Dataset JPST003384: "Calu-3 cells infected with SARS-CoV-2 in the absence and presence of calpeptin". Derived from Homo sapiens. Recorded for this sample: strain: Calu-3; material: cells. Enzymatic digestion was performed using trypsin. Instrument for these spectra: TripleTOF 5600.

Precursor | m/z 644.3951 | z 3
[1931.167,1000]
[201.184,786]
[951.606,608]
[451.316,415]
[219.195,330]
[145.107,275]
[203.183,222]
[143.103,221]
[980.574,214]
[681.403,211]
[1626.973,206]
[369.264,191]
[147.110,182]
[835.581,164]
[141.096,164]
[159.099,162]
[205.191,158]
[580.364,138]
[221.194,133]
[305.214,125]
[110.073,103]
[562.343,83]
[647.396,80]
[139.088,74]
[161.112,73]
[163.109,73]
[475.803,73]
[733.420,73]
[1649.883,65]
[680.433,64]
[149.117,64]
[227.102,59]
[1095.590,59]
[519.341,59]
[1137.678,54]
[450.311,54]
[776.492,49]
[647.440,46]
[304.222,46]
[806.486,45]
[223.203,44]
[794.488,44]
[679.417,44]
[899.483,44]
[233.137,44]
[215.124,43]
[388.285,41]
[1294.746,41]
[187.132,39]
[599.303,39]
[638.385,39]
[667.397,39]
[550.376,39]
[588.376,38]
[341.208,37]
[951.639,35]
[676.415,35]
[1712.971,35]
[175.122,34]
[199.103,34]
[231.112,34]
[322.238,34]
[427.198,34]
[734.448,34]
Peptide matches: {"[iTRAQ8plex]-K[iTRAQ8plex]VDWLTEK[iTRAQ8plex]": 0.99}
Modifications: an iTRAQ 8-plex tag on the N-terminus, an iTRAQ 8-plex tag on K1 and an iTRAQ 8-plex tag on K8; Elemental formula: C68[13C]21H147N20[15N]3O23; Theoretical neutral mass: 1930.1656 Da; Precursor mass error: -1.1 ppm; Explained intensity: 41%; Cleavages seen: 7 of 7; Neutral mass: 1930.163 Da; Order not fixed by the main ion series: none
Matched peaks: 451.32 y1; 580.36 y2; 681.40 y3; 341.21 y3 2+; 794.49 y4; 980.57 y5; 1095.59 y6; 369.26 b1 2+; 951.61 b3; 1137.68 b4; 676.42 b6 2+; 562.34 y2-H2O; 776.49 y4-H2O; 667.40 b6-H2O 2+; 638.39 parent-H2O 3+; 1931.17 parent; 305.21 tag ion